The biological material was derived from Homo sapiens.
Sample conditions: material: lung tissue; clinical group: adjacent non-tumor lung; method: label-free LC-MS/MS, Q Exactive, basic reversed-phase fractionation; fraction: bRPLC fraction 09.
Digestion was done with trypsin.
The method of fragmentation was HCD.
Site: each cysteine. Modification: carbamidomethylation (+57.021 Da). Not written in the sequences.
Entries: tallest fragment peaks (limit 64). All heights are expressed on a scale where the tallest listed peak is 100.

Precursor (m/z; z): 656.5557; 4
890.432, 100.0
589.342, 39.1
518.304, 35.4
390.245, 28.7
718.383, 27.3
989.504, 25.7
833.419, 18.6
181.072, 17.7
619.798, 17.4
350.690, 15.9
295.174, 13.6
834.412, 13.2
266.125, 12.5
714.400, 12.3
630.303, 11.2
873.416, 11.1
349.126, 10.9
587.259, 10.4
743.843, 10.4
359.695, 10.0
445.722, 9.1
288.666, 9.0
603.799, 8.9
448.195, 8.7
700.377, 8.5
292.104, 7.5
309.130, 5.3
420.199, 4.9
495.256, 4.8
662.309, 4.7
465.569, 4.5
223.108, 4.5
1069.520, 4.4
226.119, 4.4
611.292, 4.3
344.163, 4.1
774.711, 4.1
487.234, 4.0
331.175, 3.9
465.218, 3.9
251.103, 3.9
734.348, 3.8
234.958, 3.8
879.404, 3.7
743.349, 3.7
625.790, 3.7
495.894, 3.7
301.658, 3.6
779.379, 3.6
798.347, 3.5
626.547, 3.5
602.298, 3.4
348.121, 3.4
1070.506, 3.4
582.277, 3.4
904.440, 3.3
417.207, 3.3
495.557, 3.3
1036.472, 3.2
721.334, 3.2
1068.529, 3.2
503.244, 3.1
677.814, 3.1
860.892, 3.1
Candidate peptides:
- [+43.0058]-HQGVMVGMGQKDCYVGDEAQSKR (prob. 90%)
PTMs: carbamylation on the N-terminus | Mass error: +7.6 ppm | Intensity explained: 64% | Bond coverage: 10 of 22 | From protein: Beta-actin-like protein 2 (ACTBL2, Q562R1) | Taxon: Homo sapiens
Peak annotations: 390.245 = y3 +SKR; 518.304 = y4 +Q; 589.342 = y5 +A; 295.174 = y5²⁺; 718.383 = y6 +E; 359.695 = y6²⁺; 833.419 = y7 +D; 417.207 = y7²⁺; 890.432 = y8 +G; 445.722 = y8²⁺; 989.504 = y9 +V; 495.256 = y9²⁺; 181.072 = b1 +[+43.0058]-H; 309.130 = b2 +Q; 465.218 = b4 +GV; 700.377 = y6-H2O; 350.690 = y6-H2O²⁺; 873.416 = y8-NH3; 292.104 = b2-NH3; 349.126 = b3-NH3; 448.195 = b4-NH3; 734.348 = b7-H2O